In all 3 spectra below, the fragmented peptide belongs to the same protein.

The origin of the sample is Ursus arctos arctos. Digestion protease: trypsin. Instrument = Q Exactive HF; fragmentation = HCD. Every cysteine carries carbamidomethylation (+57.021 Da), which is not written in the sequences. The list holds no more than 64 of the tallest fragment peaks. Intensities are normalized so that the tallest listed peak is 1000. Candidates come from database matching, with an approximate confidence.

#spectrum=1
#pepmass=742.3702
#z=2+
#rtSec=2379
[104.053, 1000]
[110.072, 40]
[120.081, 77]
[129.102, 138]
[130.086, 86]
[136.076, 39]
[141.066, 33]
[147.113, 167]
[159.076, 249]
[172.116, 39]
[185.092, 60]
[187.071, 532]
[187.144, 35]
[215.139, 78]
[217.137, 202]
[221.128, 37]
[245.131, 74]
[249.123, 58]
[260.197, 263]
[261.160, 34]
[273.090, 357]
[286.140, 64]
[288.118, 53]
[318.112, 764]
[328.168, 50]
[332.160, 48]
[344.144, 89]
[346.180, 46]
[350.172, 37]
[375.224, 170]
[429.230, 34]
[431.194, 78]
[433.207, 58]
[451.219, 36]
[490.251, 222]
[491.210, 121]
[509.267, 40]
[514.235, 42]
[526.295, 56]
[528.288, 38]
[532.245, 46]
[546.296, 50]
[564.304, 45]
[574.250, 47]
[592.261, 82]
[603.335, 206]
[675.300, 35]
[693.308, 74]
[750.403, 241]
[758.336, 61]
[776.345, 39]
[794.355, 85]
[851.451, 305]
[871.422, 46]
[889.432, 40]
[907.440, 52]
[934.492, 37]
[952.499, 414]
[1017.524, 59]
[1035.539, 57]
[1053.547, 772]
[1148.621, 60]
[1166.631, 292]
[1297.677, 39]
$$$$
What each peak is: {"147.113": "y1", "260.197": "y2", "375.224": "y3", "490.251": "y4", "603.335": "y5", "750.403": "y6", "851.451": "y7", "952.499": "y8", "1053.547": "y9", "1166.631": "y10", "1297.677": "y11", "187.071": "b2", "318.112": "b3", "431.194": "b4", "532.245": "b5", "129.102": "y1-H2O", "130.086": "y1-NH3", "934.492": "y8-H2O", "1035.539": "y9-H2O", "1148.621": "y10-H2O", "514.235": "b5-H2O", "159.076": "a2", "187.144": "int. LT-CO", "215.139": "int. LT", "217.137": "int. ML-CO", "221.128": "int. TF-CO", "245.131": "int. ML", "249.123": "int. TF", "261.160": "int. FL", "328.168": "int. MLT-H2O", "332.160": "int. TTF-H2O", "344.144": "int. LDD", "346.180": "int. MLT", "350.172": "int. TTF", "451.219": "int. TTTF", "104.053": "Imm-M", "120.081": "Imm-F"}
Call: DAMLTTTFLDDIK (confidence 0.99)

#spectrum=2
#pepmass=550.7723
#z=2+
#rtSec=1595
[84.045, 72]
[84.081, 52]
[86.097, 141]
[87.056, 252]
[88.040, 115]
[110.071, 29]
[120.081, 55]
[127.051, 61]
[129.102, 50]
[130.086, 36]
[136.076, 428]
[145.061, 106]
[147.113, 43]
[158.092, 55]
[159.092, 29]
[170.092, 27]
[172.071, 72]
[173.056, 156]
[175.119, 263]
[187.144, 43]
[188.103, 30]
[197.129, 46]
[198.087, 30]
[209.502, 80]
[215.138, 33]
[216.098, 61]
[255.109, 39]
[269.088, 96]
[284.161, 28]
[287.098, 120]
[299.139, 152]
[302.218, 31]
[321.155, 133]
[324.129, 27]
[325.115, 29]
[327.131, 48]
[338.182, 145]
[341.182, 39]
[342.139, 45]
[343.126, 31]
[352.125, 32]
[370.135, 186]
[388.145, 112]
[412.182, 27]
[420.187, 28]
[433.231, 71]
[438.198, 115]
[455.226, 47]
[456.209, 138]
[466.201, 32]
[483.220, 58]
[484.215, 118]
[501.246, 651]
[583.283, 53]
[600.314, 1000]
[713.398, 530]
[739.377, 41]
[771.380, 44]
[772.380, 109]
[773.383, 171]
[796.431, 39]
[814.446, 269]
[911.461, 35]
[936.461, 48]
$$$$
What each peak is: {"175.119": "y1", "338.182": "y2", "501.246": "y3", "600.314": "y4", "713.398": "y5", "814.446": "y6", "173.056": "b2", "287.098": "b3", "388.145": "b4", "158.092": "y1-NH3", "321.155": "y2-NH3", "484.215": "y3-NH3", "796.431": "y6-H2O", "911.461": "y7-NH3", "269.088": "b3-H2O", "370.135": "b4-H2O", "483.220": "b5-H2O", "88.040": "a1", "145.061": "a2", "172.071": "int. GN", "187.144": "int. TL-CO", "188.103": "int. NT-CO", "197.129": "int. TL-H2O", "198.087": "int. NT-H2O", "215.138": "int. TL", "216.098": "int. NT", "299.139": "int. YY-CO", "327.131": "int. YY", "86.097": "Imm-L/I", "87.056": "Imm-N", "136.076": "Imm-Y"}
Call: DGNTLVYYR (confidence 0.99)

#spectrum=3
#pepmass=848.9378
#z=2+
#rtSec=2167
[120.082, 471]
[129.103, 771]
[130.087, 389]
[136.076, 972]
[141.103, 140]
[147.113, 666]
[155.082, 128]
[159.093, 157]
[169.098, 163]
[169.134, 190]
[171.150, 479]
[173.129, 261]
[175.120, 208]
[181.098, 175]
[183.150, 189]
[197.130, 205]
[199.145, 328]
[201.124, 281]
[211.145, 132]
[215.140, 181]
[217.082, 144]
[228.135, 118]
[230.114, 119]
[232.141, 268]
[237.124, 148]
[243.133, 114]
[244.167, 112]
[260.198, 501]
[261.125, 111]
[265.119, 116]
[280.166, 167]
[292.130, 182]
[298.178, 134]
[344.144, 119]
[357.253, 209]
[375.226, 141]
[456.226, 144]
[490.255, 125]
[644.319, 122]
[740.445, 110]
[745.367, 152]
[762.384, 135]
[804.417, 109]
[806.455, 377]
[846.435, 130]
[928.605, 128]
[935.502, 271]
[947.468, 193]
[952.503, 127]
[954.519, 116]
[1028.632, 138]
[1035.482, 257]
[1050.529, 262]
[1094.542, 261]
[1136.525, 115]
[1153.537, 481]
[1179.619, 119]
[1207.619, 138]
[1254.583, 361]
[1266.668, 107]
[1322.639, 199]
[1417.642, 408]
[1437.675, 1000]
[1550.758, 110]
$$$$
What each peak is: {"147.113": "y1", "260.198": "y2", "375.226": "y3", "490.255": "y4", "952.503": "y8", "644.319": "b6", "745.367": "b7", "947.468": "b9", "1094.542": "b10", "1207.619": "b11", "1322.639": "b12", "1437.675": "b13", "1550.758": "b14", "129.103": "y1-H2O", "130.087": "y1-NH3", "1179.619": "a11", "344.144": "int. LDD", "120.082": "Imm-F"}
Call: GRDAMLTTTFLDDIK (confidence 0.99)

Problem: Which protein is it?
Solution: Complement component C9 (C9, A0A384C7Q7, Ursus maritimus).

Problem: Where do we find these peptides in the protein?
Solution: DGNTLVYYR (186-194), GRDAMLTTTFLDDIK (314-328), DAMLTTTFLDDIK (316-328).

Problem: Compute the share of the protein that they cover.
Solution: Coverage 4% (24/570 residues).